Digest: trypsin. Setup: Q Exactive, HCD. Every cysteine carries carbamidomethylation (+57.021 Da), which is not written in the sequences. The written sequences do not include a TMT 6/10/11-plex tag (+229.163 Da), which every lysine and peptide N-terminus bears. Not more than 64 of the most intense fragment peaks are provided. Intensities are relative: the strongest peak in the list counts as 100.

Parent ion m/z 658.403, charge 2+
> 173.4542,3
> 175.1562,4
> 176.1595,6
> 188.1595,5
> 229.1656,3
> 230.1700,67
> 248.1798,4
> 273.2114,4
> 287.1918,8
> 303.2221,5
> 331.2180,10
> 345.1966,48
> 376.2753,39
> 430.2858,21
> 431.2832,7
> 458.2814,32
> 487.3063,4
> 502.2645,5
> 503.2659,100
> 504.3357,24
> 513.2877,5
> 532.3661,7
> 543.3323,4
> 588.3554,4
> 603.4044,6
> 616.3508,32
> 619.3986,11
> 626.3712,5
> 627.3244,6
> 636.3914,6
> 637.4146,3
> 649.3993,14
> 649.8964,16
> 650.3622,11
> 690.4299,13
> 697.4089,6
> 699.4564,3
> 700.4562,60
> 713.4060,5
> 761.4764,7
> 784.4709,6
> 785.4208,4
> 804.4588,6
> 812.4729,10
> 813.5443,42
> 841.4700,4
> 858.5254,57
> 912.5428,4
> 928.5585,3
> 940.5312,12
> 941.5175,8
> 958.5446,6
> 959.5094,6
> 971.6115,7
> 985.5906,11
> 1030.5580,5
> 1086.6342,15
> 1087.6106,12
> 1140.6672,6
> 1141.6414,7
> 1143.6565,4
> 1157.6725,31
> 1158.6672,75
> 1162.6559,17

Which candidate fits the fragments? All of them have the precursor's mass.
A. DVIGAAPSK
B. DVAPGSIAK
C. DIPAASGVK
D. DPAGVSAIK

(C)

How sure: very high
Fragment assignments: {"whole tag": 230.1700, "b1": 345.1966, "y1": 376.2753, "a2": 430.2858, "b2": 458.2814, "y3": 532.3661, "y4": 619.3986, "b4": 626.3712, "precursor-H2O²⁺": 649.3993, "precursor-NH3²⁺": 649.8964, "y5": 690.4299, "b5": 697.4089, "y6": 761.4764, "b7": 841.4700, "y7": 858.5254, "b8": 940.5312, "y8": 971.6115}
Apparently also in the isolation window: TGDLPVQK, 2+, precursor 658.40. Ions: b3 503.2659, y2 504.3357, y3 603.4044, b4 616.3508, y4 700.4562, b5 713.4060, b6 812.4729, y5 813.5443, y7 985.5906